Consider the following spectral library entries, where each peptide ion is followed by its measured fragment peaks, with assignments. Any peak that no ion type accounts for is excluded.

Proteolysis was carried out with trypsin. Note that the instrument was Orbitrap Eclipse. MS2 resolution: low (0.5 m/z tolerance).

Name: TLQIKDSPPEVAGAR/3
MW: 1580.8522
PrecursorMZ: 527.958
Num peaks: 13
175.08 9 y_1
187.16 100 a_2
215.08 26 b_2
303.13 7 y_3
326.20 7 b_3-NH3
374.24 13 y_4
399.05 10 y_8^2
473.41 14 y_5
563.71 8 y_11^2
602.36 12 y_6
620.44 8 y_12^2
699.45 28 y_7 or b_6
796.44 11 y_8
Probability: 99%

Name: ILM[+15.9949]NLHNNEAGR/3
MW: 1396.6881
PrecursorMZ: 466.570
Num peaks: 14
110.08 53 immonium H
175.10 53 y_1
199.23 92 a_2
232.16 31 y_2
399.14 33 y_7^2
456.09 54 y_8^2
512.64 41 y_9^2
546.26 62 y_5
586.54 78 y_10^2
643.09 65 y_11^2
660.42 100 y_6
661.40 47 y_6 iso1
797.40 80 y_7
910.55 32 y_8
Probability: 99%

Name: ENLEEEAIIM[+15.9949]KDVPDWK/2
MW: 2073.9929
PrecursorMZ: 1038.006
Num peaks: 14
159.08 15 immonium W
244.11 30 b_2
316.22 17 y_2-NH3
333.17 70 y_2
468.20 16 b_4-H2O
545.34 100 y_4
546.31 14 y_4 iso1
644.35 29 y_5
887.52 20 y_7
916.61 39 y_15^2
1029.40 39 parent-H2O^2
1034.59 20 y_8
1147.71 16 y_9
1460.92 17 y_12
Probability: 99%

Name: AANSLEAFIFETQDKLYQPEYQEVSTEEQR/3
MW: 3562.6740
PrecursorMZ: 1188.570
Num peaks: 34
175.15 14 y_1
257.15 15 b_3
303.22 16 y_2
344.24 17 b_4
432.26 17 y_3
439.26 16 b_5-H2O
561.27 12 y_4
569.32 18 b_6-NH3
586.35 13 b_6
640.31 11 b_7-NH3
657.32 16 b_7
749.45 61 y_6
750.46 23 y_6 iso1
787.46 22 b_8-NH3
804.54 18 b_8
848.50 29 y_7
849.54 17 y_7 iso1
917.66 14 b_9
977.64 32 y_8
978.67 22 y_8 iso1
1014.23 18 y_16^2
1105.66 24 y_9
1106.67 15 y_9 iso1
1250.75 12 y_20^2 or y_10-H2O
1268.68 24 y_10
1269.63 18 y_10 iso1
1324.44 36 y_21^2
1381.05 18 y_22^2
1454.60 25 y_23^2
1490.14 23 y_24^2
1494.82 100 y_12
1495.83 65 y_12 iso1
1622.84 13 y_13
1623.87 12 y_13 iso1
Probability: 99%

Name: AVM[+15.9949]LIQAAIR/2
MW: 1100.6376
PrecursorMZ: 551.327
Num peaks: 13
86.03 100 immonium L/I
143.11 26 a_2
171.06 21 b_2
175.23 25 y_1
318.15 46 b_3
430.25 20 y_4
431.23 17 b_4
466.38 17 y_8^2
558.31 63 y_5
671.45 55 y_6
784.54 53 y_7
785.60 17 y_7 iso1
931.60 18 y_8
Probability: 99%